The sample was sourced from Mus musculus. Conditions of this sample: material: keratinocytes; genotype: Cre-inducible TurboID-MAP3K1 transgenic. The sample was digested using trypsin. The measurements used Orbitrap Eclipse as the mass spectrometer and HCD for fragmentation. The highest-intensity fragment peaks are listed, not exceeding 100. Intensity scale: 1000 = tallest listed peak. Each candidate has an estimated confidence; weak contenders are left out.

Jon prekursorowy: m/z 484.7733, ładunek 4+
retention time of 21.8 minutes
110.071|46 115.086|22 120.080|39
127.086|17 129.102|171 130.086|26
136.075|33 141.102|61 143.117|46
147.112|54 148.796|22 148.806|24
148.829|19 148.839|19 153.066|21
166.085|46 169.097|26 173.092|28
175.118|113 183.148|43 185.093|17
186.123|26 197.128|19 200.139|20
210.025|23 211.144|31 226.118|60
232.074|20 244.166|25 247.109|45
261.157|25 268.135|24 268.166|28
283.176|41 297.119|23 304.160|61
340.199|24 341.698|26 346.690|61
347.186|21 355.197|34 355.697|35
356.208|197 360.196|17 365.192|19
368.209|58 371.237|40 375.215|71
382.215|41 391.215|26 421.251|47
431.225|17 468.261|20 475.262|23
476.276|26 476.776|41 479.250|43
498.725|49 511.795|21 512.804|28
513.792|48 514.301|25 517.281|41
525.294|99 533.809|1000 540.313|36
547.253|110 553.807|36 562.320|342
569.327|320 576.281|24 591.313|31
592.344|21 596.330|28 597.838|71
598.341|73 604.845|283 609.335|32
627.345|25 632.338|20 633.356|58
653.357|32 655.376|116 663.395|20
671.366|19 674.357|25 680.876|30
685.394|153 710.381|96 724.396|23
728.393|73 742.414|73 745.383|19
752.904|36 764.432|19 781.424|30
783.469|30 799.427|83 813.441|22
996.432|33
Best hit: [+57.0215]-KPLGSSTAAPQRPIATQR (55%); or K[+57.0215]PLGSSTAAPQRPIATQR (25%)
The site of the modification is ambiguous.
Source protein: Microtubule-associated protein RP/EB family member 1 (Mapre1, Q61166)
Protein positions: 151-168
Measured neutral mass: 1935.064 Da
Fragment assignments, assuming the first: 141.102 is internal AP-CO | 169.097 is internal AP | 173.092 is internal TA | 175.118 is y1 | 183.148 is internal PL-CO | 186.123 is b1 | 211.144 is internal PL | 226.118 is internal PQ | 268.166 is internal PLG | 283.176 is b2 | 355.197 is internal PLGS | 355.697 is b7-H2O^2 | 356.208 is y9^3 | 391.215 is b8-H2O^2 | 421.251 is y7^2 | 475.262 is y4 | 476.276 is y8-H2O^2 | 525.294 is y9-NH3^2 | 533.809 is y9^2 | 540.313 is b5 | 569.327 is y10^2 | 596.330 is y11-NH3^2 | 604.845 is y11^2 | 609.335 is b6-H2O | 627.345 is b6 | 655.376 is y12^2 | 663.395 is internal PQRPIA | 685.394 is y6 | 710.381 is b7-H2O | 728.393 is b7 | 781.424 is b8-H2O | 799.427 is b8